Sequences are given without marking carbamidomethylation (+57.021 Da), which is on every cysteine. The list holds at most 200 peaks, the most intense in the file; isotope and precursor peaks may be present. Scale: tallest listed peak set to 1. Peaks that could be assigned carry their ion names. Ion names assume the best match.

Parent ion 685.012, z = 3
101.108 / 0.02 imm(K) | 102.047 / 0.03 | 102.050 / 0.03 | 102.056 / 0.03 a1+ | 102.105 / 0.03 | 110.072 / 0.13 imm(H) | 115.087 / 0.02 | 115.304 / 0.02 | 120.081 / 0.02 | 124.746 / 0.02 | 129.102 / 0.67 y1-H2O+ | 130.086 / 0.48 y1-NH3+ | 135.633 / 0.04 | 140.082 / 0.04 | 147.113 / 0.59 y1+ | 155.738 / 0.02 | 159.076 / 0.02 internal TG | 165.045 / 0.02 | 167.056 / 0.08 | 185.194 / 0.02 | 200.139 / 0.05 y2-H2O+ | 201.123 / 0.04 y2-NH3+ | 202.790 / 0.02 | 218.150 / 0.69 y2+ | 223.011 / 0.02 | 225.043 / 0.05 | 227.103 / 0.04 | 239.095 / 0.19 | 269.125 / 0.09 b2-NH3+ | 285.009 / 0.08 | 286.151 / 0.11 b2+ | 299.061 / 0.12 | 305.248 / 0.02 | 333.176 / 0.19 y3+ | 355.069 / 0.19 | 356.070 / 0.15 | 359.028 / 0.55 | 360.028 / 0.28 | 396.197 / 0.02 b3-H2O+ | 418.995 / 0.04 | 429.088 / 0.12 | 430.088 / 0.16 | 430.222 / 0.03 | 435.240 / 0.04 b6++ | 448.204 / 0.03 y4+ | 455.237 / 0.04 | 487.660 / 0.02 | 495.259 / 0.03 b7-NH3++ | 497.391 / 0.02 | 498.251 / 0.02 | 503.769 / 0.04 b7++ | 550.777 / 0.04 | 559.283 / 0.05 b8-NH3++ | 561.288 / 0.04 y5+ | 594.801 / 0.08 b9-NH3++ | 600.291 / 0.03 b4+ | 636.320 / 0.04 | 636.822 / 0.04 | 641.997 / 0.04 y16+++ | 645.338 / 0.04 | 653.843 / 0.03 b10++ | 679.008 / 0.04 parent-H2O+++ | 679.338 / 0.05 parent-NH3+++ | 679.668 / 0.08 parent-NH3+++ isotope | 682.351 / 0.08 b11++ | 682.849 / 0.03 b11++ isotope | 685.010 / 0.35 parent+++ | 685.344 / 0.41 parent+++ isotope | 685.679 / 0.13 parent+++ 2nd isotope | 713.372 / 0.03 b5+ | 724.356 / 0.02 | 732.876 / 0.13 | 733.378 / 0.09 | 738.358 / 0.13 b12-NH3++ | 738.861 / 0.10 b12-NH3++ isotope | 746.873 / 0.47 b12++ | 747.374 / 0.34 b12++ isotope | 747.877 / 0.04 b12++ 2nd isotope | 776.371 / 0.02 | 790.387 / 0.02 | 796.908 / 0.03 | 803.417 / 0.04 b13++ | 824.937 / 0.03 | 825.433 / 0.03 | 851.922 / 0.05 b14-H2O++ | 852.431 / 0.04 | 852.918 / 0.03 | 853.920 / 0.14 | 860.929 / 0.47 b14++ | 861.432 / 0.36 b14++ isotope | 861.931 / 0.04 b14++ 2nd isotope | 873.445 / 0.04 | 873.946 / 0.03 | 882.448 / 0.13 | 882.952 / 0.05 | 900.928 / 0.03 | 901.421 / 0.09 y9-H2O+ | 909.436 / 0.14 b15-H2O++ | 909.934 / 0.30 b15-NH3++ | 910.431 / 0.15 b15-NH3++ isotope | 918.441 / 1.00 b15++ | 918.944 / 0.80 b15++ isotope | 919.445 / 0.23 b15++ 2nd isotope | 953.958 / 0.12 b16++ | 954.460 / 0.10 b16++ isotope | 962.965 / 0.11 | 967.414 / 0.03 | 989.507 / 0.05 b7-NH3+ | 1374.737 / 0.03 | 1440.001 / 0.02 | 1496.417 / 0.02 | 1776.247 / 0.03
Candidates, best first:
#1 ERQWLRHQATGELDDAK [99%]
Chemical formula: C87H137N29O29; Calculated monoisotopic mass: 2052.0137 Da; Share of listed intensity explained: 72%; Backbone bonds with an ion: 13 of 16

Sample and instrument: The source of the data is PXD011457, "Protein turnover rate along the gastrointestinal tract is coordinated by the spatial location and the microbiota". The sample material stems from Mus musculus. Protease for the digest: trypsin. Fragmentation = HCD.